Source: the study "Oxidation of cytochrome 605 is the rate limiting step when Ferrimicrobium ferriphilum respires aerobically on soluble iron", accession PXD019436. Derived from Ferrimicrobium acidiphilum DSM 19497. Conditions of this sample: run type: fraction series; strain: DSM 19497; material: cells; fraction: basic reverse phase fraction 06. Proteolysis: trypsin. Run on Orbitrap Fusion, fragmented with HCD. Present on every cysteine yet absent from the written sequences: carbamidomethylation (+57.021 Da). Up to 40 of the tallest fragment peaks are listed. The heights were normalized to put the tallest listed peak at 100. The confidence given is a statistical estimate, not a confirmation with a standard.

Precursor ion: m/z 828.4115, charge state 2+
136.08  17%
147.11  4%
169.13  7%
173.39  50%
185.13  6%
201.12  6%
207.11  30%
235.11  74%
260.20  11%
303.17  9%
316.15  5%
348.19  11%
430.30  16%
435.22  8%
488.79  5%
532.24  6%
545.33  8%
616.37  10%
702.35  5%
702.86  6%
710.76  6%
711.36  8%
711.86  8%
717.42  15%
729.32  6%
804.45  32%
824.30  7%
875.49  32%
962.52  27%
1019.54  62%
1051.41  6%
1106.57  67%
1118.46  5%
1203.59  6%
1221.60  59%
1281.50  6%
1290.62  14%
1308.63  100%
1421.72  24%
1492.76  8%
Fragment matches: 147.11 y1 +K, 260.20 y2 +L, 430.30 y4 +AV, 545.33 y5 +D, 616.37 y6 +A, 717.42 y7 +T, 804.45 y8 +S, 875.49 y9 +A, 962.52 y10 +S, 1019.54 y11 +G, 1106.57 y12 +S, 1221.60 y13 +D, 1308.63 y14 +S, 1421.72 y15 +L, 711.36 y15²⁺, 1492.76 y16 +A, 235.11 b2 +YA, 348.19 b3 +L, 435.22 b4 +S, 1203.59 y13-H2O, 1290.62 y14-H2O, 702.35 y15-H2O²⁺, 532.24 b5-H2O, 207.11 a2, 185.13 int AL, 201.12 int LS, 316.15 int LSD, 136.08 Y immonium, 711.86 y15²⁺+i
Leading candidate: YALSDSGSASTADAVLK
P(correct): 99%
Mods: none | Chemical formula: C70H114N18O28 | Monoisotopic mass: 1654.8050 Da | Precursor mass error: +2.1 ppm | Explained intensity: 86% | Bond coverage: 15 of 16 | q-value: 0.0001 | Organism: Ferrimicrobium acidiphilum